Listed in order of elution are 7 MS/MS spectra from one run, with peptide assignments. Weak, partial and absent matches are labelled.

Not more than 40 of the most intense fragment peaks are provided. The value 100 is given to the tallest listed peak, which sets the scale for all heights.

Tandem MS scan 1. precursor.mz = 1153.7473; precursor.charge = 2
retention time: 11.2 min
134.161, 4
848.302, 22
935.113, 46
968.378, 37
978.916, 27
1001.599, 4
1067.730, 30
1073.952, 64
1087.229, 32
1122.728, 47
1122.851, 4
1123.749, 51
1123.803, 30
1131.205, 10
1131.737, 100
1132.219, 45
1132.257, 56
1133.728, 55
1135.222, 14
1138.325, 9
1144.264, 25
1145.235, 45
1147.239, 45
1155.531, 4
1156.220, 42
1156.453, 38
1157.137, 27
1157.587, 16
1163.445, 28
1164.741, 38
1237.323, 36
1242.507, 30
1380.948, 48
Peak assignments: no ion series assigned
Potential peptides: no confident match

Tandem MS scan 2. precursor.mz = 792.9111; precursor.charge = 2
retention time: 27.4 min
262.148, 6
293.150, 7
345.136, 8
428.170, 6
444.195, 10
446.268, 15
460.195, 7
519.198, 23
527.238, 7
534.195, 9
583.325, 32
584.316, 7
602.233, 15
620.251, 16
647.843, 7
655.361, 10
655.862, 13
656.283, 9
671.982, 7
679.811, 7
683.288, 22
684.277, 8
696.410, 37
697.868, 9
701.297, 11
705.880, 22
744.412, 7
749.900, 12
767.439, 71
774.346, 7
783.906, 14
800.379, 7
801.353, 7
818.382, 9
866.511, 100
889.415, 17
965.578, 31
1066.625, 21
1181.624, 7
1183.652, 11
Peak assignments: no ion series assigned
Potential peptides: none found

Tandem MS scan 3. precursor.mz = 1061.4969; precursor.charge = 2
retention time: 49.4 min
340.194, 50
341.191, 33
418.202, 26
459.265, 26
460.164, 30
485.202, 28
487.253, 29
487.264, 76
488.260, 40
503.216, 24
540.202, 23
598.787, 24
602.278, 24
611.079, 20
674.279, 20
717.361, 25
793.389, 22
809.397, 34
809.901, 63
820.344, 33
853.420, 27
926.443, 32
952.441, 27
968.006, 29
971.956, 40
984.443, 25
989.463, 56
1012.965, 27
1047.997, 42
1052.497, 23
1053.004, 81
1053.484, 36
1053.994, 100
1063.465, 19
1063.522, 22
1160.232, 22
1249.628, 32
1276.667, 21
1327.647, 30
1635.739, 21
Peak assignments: no ion series assigned
Potential peptides: no reliable match

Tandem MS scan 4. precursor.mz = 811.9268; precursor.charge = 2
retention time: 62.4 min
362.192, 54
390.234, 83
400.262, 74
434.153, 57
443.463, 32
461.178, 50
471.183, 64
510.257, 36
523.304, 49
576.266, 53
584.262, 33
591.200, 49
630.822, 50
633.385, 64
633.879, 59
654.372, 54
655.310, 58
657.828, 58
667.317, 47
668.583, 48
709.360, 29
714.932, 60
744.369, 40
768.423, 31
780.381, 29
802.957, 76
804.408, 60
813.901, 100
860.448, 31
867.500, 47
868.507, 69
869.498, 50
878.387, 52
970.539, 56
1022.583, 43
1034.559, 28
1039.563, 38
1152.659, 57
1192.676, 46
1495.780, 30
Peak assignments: no ion series assigned
Potential peptides: unassigned

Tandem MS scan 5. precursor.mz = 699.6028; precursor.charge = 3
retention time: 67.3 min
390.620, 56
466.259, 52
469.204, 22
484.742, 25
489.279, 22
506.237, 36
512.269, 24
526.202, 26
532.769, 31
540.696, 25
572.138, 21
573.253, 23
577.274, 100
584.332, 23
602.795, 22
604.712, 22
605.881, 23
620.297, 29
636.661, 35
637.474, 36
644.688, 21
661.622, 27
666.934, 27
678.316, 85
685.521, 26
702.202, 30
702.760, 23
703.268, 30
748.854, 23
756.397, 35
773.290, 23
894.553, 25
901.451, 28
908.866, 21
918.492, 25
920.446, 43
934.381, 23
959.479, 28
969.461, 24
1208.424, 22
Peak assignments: no ion series assigned
Potential peptides: none found

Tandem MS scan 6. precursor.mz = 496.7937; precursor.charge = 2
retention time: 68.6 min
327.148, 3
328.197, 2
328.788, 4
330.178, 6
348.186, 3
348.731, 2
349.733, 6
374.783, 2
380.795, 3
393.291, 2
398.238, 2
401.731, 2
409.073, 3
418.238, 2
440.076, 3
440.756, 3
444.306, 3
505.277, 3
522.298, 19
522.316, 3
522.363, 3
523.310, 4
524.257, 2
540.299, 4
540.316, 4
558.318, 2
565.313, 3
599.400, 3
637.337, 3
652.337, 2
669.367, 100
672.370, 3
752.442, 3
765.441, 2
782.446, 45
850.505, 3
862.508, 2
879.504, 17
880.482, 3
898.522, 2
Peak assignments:
522.298,y4
669.367,y5
782.446,y6
879.504,y7
558.318,b5
418.238,y3-17
505.277,y4-17
652.337,y5-17
540.316,b5-18
330.178,internal IFS-18
348.186,internal IFS
Potential peptides:
* IPIFSLFR, 0.99
Chemical formula: C50H77N11O10 | Calculated mass: 991.5855 Da | Cleavages seen: 5 of 7

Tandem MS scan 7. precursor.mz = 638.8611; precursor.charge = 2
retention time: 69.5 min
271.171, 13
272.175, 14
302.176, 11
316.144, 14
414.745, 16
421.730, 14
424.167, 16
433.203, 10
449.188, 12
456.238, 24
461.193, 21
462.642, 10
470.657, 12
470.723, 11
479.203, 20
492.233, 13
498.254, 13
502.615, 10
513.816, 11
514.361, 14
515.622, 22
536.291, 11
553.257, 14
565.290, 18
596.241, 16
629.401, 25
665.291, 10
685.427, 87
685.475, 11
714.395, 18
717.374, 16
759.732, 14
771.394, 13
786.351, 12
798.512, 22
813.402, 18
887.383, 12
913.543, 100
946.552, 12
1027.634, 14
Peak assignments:
514.361,y4
685.427,y6
798.512,y7
913.543,y8
513.816,y9^2
479.203,b4
271.171,y2-17
461.193,b4-18
Potential peptides:
* YSLDIGNLLLR, 0.99
Chemical formula: C58H97N15O17 | Calculated mass: 1275.7187 Da | Cleavages seen: 5 of 10

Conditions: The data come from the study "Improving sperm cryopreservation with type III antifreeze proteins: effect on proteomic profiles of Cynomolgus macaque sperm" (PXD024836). Conditions of this sample: organism: Macaca fascicularis; material: sperm. The peptides come from proteins digested with trypsin. Analysis was carried out on timsTOF Pro.